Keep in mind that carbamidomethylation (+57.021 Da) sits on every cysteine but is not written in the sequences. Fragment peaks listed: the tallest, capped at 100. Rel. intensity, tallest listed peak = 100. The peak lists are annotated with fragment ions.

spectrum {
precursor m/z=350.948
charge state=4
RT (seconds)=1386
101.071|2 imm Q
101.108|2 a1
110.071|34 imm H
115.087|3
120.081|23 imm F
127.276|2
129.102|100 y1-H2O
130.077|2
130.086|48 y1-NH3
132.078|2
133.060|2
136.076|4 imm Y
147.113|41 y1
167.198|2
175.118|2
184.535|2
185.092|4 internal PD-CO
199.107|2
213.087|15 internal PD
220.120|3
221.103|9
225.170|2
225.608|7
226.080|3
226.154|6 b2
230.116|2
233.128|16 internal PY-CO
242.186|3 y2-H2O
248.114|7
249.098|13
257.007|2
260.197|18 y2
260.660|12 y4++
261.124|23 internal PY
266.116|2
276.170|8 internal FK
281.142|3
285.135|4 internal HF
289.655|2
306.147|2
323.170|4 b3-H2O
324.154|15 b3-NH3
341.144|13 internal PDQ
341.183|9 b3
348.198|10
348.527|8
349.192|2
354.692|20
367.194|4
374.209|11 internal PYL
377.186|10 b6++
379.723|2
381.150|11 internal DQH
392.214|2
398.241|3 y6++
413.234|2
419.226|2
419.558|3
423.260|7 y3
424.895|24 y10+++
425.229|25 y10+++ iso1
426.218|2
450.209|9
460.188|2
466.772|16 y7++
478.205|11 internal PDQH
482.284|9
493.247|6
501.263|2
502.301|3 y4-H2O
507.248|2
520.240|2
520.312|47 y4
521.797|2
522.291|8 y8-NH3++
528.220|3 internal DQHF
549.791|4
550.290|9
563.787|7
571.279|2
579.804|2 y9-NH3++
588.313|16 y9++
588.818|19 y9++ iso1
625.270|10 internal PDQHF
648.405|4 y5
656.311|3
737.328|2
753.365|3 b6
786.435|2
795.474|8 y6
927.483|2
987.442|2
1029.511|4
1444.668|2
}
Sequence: KPDQHFKPYLK (prob. 99%)
Mods: none
Matched intensity: 76%
Cleavages seen: 10 of 10
Observed mass: 1399.763 Da

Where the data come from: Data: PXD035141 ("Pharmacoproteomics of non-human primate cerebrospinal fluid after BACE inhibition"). The biological source of the sample is Macaca mulatta. Conditions of this sample: material: cerebrospinal fluid. For digestion, trypsin was used. How were the spectra acquired? On Q Exactive, using HCD.